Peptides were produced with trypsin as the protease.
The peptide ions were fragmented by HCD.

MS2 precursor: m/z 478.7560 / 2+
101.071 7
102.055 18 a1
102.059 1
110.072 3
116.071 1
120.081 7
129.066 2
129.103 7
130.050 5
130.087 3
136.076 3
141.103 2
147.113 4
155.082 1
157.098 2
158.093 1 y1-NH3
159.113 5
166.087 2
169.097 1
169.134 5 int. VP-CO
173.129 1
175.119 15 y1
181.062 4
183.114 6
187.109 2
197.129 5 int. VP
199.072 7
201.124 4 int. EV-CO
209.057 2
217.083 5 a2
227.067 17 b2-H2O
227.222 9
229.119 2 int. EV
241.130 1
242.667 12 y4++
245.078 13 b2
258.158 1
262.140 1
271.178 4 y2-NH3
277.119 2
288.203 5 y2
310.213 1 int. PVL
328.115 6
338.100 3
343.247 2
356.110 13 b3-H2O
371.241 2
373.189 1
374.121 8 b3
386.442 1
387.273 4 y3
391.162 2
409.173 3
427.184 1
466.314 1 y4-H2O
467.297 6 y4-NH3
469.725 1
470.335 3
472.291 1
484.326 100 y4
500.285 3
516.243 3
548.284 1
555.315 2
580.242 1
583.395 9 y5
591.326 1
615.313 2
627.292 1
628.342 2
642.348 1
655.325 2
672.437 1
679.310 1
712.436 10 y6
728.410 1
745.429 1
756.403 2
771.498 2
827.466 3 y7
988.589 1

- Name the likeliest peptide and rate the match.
  EDEVPVLR
Estimated probability: 99%

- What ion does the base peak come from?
  At m/z 484.326 the ion is y4, which denotes the last 4 residues (PVLR), charge 1+.

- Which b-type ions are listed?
  b2 and b3.

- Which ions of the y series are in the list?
  y1, y2, y3, y4, y5, y6 and y7.